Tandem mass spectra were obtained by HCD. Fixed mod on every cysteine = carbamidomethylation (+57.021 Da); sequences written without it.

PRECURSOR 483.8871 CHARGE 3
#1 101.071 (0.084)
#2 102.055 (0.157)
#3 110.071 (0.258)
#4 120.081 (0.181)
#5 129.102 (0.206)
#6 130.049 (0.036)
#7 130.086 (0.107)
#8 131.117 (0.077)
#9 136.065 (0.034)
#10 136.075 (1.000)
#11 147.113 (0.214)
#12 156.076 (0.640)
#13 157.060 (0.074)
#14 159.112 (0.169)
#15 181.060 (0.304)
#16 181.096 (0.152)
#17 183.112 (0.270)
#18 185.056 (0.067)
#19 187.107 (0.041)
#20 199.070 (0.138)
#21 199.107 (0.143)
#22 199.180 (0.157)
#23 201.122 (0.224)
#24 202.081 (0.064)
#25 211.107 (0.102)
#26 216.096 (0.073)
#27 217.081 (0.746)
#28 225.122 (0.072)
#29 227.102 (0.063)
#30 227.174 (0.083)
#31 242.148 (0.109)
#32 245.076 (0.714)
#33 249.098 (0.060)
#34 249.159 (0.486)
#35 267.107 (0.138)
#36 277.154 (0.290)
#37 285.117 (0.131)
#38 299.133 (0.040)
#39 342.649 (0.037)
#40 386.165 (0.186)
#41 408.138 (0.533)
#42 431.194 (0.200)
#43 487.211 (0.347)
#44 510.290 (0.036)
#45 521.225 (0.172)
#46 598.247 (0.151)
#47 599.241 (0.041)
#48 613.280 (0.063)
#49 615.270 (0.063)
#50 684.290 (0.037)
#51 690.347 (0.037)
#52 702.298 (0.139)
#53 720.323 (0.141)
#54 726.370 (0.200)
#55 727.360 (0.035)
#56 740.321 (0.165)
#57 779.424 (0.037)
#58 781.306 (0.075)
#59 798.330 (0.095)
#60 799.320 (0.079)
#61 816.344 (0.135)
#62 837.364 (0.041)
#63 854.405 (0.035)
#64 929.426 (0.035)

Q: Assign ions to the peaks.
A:
ion	m/z
imm(Q)	101.071
imm(E)	102.055
imm(H)	110.071
imm(Y)	136.075
y1	156.076
LI-CO internal	199.180
NS internal	202.081
SQ internal	216.096
a2	217.081
LI internal	227.174
b2	245.076
YL-CO internal	249.159
y2-H2O	267.107
YL internal	277.154
y2	285.117
y5-H2O 2+	299.133
y6-H2O 2+	342.649
y3	386.165
b3	408.138
y4	487.211
b4	521.225
y5-NH3	598.247
y5	615.270
y6-H2O	684.290
y6	702.298
y7-H2O	798.330
y7-NH3	799.320
y7	816.344
y8	929.426

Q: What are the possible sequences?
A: DEYLINSQTTEH
Confidence: 99%
Runners-up: none close

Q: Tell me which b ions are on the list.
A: b2, b3 and b4.

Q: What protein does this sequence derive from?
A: Isoleucine--tRNA ligase, mitochondrial (IARS2, Q9NSE4), residues 541 to 552.

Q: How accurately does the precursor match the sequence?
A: The m/z calculates to 483.8879, so the error is -1.7 ppm.